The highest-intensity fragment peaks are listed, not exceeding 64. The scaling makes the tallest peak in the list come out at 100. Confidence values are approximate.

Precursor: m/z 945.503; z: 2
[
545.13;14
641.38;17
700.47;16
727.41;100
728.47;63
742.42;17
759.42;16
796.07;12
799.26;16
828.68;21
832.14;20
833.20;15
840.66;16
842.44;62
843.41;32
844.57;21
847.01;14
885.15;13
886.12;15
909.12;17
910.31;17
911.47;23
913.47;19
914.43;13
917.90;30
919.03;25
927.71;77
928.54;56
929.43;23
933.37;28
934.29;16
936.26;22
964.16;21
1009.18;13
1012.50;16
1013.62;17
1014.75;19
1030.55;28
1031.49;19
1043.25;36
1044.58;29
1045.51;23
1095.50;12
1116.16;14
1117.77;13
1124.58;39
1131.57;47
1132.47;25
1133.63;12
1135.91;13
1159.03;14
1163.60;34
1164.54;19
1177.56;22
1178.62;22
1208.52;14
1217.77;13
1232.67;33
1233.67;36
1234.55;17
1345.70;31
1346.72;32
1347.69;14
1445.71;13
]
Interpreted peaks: b6-NH3 (641.38), y6 (727.41), b7-NH3 (742.42), b7 (759.42), y7 (842.44), y7+i (843.41), b10-H2O (1030.55), b10-H2O+i (1031.49), y9 (1044.58), y9+i (1045.51), y10 (1131.57), y10+i (1132.47), b11 (1163.60), b11+i (1164.54), y11 (1232.67), y12 (1345.70)
Candidates, best first:
- ANLFVLTSTTDPNDLLR | confident
Modifications: none | Monoisotopic mass: 1888.9894 Da | Explained intensity: 34% | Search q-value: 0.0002 | Species: Ceratopteris richardii | Observed mass: 1888.991 Da | Residues whose order the peaks leave open: A1-V5, P12-R17

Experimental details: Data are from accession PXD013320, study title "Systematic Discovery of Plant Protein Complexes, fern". Sample species: Ceratopteris richardii. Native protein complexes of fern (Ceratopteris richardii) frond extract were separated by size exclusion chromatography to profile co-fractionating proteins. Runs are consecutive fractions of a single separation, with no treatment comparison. Experimental condition: run type: fraction series; material: frond extract; extract: native extract, size exclusion chromatography. The peptides result from digestion with trypsin. Recorded on Orbitrap Fusion. MS2 resolution: low (0.5 m/z tolerance).